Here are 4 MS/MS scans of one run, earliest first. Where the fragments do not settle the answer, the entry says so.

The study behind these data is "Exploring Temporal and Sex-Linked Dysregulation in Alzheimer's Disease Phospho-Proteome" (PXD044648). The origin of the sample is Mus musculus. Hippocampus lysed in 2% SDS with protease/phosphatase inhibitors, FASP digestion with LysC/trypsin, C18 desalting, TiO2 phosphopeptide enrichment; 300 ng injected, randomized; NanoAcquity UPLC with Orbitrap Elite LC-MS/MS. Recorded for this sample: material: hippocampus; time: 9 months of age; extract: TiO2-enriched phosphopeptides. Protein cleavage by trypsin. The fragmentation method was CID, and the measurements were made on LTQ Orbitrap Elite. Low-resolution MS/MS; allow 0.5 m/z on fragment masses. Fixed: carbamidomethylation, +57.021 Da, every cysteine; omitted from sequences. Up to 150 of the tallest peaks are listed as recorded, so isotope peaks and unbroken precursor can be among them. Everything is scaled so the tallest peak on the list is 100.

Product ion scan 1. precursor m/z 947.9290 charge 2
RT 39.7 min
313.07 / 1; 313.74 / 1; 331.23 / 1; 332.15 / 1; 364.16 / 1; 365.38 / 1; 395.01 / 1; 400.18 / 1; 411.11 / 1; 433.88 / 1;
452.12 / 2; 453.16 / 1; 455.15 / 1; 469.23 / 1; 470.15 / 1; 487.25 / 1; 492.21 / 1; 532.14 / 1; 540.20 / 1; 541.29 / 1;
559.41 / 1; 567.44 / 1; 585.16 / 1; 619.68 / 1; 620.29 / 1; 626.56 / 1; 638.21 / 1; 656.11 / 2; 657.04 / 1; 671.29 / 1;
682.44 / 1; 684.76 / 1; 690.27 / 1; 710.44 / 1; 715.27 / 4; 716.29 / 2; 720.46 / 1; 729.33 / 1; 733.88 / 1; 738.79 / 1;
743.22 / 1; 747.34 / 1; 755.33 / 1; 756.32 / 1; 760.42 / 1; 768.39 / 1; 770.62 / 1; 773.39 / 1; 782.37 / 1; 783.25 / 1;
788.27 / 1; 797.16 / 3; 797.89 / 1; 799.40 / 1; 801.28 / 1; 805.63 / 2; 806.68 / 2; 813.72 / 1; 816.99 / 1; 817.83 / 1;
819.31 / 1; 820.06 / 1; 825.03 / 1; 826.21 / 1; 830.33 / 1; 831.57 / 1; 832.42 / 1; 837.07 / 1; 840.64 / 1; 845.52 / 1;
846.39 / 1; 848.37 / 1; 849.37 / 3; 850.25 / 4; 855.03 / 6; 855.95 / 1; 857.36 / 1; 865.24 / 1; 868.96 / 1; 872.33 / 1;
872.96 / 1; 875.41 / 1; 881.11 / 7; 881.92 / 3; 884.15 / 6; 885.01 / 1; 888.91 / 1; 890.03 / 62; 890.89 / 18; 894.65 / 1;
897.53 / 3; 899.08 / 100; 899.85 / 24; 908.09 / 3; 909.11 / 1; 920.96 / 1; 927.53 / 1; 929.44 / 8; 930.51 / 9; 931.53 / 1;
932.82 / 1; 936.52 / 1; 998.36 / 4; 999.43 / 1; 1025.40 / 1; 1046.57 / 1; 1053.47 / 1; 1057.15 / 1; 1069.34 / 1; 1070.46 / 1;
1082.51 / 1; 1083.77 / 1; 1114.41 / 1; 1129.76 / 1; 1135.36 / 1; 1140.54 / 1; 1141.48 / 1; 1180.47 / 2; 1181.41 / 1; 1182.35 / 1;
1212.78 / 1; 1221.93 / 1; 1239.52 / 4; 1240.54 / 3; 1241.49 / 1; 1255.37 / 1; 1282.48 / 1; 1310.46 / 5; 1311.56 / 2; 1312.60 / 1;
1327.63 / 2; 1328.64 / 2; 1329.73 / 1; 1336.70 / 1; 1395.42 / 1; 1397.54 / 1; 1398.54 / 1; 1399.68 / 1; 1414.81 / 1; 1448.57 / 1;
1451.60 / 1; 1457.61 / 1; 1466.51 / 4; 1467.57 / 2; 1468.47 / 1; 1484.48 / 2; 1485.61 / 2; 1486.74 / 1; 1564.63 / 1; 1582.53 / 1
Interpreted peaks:
656.11: y6+
897.53: y9+
1180.47: y12+
855.03: y17++
715.27: b7+
998.36: b10+
1239.52: b13+
1310.46: b14+
1466.51: b16-H3PO4+
899.08: precursor-H3PO4++
657.04: y6+ iso1
716.29: b7+ iso1
999.43: b10+ iso1
1181.41: y12+ iso1
1240.54: b13+ iso1
1311.56: b14+ iso1
1467.57: b16-H3PO4+ iso1
Candidates, best first:
- GEATAERPGEAAVASS[+79.9663]PSK (70%)
- GEATAERPGEAAVASSPS[+79.9663]K (30%)
The site of the modification is ambiguous.

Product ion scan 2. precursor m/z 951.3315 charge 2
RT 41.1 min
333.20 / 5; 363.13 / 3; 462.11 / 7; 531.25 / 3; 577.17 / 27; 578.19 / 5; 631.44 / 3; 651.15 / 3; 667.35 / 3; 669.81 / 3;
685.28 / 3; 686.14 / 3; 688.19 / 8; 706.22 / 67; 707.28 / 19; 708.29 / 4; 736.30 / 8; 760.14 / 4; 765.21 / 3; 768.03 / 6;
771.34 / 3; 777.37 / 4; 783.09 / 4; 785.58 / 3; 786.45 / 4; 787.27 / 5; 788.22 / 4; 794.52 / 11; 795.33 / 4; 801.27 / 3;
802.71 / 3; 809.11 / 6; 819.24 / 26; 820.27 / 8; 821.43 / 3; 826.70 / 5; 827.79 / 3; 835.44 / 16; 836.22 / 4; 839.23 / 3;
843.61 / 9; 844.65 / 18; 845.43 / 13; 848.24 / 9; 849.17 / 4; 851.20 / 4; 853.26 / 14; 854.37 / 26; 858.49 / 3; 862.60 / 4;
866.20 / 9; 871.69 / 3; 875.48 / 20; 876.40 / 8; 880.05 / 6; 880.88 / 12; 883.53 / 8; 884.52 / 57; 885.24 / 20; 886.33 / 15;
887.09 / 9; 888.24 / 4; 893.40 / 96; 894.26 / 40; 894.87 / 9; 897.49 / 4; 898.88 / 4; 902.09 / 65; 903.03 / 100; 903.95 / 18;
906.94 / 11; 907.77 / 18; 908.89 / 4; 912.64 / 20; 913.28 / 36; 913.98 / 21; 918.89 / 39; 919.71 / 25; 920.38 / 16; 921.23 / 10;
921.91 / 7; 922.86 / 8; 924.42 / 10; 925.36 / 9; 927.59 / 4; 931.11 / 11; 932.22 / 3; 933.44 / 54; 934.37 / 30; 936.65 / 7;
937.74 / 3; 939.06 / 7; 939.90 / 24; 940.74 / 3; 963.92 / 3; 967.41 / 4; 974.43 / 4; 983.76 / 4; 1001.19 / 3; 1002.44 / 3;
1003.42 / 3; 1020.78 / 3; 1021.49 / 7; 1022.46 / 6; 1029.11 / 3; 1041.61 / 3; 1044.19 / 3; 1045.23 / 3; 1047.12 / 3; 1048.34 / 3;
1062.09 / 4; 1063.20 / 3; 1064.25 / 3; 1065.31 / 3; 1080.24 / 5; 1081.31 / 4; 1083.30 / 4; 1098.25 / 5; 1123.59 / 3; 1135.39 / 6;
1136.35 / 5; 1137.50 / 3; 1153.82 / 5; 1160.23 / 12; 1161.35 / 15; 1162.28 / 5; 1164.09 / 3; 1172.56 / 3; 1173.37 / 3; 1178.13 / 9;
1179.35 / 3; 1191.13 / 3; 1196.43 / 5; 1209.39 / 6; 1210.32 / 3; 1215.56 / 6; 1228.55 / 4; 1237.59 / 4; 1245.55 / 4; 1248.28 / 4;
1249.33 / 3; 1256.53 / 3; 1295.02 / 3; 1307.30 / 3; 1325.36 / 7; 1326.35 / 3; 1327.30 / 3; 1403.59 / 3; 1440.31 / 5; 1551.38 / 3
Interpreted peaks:
333.20: y3+
462.11: y4+
577.17: y5+
706.22: y6+
819.24: y7+
920.38: y8+
1021.49: y9+
1135.39: y10+
1403.59: y12+
843.61: y14++
1083.30: b9+
1196.43: b10+
1325.36: b11+
1440.31: b12+
688.19: y6-H2O+
801.27: y7-H2O+
1003.42: y9-H2O+
794.52: y14-H3PO4++
783.09: b7-H3PO4+
1065.31: b9-H2O+
1098.25: b10-H3PO4+
1307.30: b11-H2O+
1551.38: b13-H2O+
853.26: a7+
902.09: precursor-H3PO4++
578.19: y5+ iso1
707.28: y6+ iso1
820.27: y7+ iso1
921.23: y8+ iso1
1136.35: y10+ iso1
1326.35: b11+ iso1
Candidates, best first:
- ESS[+79.9663]DS[+79.9663]TNTTIEDEDAK (40%)
- ESS[+79.9663]DST[+79.9663]NTTIEDEDAK (25%)
- ESSDS[+79.9663]T[+79.9663]NTTIEDEDAK (10%)
- ES[+79.9663]SDS[+79.9663]TNTTIEDEDAK (10%)
The site of the modification is ambiguous.

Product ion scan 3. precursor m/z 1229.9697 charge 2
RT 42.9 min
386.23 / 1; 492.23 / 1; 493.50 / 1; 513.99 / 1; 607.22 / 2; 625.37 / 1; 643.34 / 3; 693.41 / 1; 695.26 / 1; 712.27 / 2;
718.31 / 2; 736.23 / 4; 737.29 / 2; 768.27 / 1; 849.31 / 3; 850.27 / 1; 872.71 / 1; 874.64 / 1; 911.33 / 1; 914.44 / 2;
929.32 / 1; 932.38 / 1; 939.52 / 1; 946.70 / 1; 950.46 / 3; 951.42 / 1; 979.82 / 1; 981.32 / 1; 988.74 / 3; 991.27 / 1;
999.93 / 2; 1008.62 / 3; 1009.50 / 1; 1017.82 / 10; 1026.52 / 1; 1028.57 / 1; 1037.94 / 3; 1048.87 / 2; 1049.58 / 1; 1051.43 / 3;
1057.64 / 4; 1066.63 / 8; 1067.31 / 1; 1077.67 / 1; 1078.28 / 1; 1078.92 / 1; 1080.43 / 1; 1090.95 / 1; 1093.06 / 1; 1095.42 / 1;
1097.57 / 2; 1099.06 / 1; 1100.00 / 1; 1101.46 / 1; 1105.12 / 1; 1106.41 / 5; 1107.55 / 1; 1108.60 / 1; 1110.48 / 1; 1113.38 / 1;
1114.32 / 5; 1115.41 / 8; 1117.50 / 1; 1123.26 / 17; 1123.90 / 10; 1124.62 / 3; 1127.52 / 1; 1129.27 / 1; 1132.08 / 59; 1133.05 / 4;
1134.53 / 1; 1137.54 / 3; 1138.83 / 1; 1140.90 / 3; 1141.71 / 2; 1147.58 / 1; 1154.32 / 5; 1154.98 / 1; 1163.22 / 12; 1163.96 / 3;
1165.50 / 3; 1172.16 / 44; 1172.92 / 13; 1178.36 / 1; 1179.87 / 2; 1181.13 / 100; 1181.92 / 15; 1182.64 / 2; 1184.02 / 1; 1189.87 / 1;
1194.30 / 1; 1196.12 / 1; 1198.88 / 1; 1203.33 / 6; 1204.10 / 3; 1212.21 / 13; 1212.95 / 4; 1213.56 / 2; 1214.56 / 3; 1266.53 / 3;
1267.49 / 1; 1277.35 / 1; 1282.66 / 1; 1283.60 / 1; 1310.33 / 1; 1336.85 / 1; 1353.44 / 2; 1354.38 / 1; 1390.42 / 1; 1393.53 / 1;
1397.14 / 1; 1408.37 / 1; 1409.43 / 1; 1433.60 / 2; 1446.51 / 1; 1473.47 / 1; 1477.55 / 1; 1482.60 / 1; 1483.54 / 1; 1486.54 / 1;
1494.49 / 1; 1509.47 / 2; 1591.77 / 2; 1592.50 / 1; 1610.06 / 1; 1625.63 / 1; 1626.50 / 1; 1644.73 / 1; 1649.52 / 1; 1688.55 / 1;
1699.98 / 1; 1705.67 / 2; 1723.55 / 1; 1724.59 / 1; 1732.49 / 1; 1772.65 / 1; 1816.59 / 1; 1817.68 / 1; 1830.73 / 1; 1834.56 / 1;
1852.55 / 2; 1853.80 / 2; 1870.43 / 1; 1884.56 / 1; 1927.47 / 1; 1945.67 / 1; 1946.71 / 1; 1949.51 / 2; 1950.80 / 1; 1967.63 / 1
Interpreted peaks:
607.22: y5+
736.23: y6+
849.31: y7+
950.46: y8+
1051.43: y9+
1165.50: y10+
1266.53: y11+
1433.60: y12+
1115.41: y19++
643.34: b6+
1509.47: b13+
1048.87: b18++
1066.63: y19-H3PO4++
1123.90: y20-H3PO4++
1163.96: y20-H2O++
712.27: b7-H3PO4+
1625.63: b15-H3PO4+
1057.64: b19-H3PO4++
1181.13: precursor-H3PO4++
737.29: y6+ iso1
850.27: y7+ iso1
951.42: y8+ iso1
1267.49: y11+ iso1
1626.50: b15-H3PO4+ iso1
Candidates, best first:
- NDGVKES[+79.9663]SES[+79.9663]TNTTIEDEDTK (50%)
- NDGVKES[+79.9663]S[+79.9663]ESTNTTIEDEDTK (30%)
- NDGVKESS[+79.9663]ES[+79.9663]TNTTIEDEDTK (20%)
The site of the modification is ambiguous.

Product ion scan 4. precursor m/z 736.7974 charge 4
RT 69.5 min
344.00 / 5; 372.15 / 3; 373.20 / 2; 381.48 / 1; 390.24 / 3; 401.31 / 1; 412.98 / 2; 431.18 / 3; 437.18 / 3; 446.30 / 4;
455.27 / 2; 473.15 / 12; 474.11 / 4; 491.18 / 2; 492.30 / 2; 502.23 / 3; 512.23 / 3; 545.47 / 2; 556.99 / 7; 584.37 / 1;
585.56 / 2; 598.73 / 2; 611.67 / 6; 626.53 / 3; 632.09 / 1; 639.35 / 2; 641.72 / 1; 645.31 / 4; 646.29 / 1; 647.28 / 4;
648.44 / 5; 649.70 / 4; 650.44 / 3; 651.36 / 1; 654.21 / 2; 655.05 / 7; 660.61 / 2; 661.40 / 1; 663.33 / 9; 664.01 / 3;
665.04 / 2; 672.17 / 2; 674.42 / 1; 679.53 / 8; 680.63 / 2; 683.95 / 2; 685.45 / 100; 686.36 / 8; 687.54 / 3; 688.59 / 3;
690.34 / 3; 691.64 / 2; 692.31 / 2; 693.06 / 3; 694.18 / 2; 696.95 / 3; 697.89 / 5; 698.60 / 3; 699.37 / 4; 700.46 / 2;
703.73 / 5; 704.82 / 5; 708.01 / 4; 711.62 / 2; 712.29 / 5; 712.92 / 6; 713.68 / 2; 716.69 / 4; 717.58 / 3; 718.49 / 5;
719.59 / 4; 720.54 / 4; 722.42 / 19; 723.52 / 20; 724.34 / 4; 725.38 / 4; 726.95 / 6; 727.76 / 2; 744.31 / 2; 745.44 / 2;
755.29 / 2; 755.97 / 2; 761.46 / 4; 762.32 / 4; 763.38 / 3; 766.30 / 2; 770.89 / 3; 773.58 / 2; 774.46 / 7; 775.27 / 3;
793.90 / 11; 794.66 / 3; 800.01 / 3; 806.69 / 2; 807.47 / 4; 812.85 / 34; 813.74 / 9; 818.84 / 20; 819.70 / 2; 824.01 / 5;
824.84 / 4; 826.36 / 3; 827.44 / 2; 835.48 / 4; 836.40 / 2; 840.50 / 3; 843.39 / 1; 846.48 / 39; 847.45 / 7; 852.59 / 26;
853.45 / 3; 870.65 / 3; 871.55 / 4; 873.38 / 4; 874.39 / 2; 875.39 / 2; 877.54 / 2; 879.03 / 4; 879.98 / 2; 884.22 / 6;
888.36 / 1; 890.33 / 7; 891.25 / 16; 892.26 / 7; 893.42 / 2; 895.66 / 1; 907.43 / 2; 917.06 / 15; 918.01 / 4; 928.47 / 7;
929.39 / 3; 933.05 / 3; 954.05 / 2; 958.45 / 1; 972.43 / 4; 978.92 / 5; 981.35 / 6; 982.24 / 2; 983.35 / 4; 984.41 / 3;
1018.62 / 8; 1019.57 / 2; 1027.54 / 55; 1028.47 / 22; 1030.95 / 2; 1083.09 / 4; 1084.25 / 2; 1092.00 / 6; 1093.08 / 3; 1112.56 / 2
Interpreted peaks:
1027.54: y17++
685.45: y17+++
818.84: y21+++
852.59: y22+++
663.33: b6+
891.25: b8+
846.48: y22-H2O+++
473.15: b4-H2O+
679.53: y17-H2O+++ or y17-NH3+++
793.90: y20-H2O+++ or y20-NH3+++
812.85: b15-H2O++ or y21-H2O+++
474.11: b4-H2O+ iso1
Candidates, best first:
- EFITGDVEPTDAES[+79.9663]AWHSENEEEDK (55%)
- EFITGDVEPTDAESAWHS[+79.9663]ENEEEDK (45%)
The site of the modification is ambiguous.